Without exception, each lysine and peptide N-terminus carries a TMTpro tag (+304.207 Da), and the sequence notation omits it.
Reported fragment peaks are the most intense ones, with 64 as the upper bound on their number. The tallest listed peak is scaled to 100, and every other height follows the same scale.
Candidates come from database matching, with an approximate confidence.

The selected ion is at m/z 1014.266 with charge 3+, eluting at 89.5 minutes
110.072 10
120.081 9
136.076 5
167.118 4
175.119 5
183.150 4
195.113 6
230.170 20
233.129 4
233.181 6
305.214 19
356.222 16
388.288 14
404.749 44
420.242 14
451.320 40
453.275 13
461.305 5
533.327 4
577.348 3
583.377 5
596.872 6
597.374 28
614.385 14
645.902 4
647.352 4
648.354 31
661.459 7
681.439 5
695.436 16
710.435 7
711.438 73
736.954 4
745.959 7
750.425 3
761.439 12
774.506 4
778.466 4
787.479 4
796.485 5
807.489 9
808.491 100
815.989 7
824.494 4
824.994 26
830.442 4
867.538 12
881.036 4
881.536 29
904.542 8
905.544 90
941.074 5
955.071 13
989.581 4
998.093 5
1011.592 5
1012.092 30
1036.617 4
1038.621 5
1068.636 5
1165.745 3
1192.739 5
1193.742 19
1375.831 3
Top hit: DLDIKPVTTGLFNLPPPYK
ID confidence: 0.90
Explained intensity: 79%
Organism: Mus musculus
Measured neutral mass: 3039.776 Da
Stretches of unproven order: none
Fragment annotation:
120.081	imm(F)
136.076	imm(Y)
167.118	PP-CO internal
195.113	PP internal
305.214	cleaved tag
356.222	y3 2+
404.749	y4 2+
420.242	b1
451.320	y1
453.275	y5 2+
533.327	b2
597.374	b5 2+
614.385	y2
645.902	b6 2+
648.354	b3
695.436	b7 2+
711.438	y3
736.954	b8-H2O 2+
745.959	b8 2+
761.439	b4
774.506	LDIK internal
787.479	b9-H2O 2+
796.485	b9 2+
808.491	y4
815.989	b10-H2O 2+
824.994	b10 2+
881.536	b11 2+
905.544	y5
955.071	b12 2+
1012.092	b13 2+
1068.636	b14 2+
1165.745	a5
1193.742	b5

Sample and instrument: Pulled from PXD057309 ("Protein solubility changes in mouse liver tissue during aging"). The biological source of the sample is Mus musculus. Liver fractions run on short gels, in-gel trypsin digestion, TMT 18-plex labelling, pooled, basic pH reverse-phase offline fractionation, nano C18 acidic LC-MS/MS (90 min) in data-dependent HCD mode. Recorded for this sample: run type: fraction series; material: liver; fraction: 15. The proteins had been digested by trypsin. The spectra come from Orbitrap Exploris 480, and fragmentation was by HCD.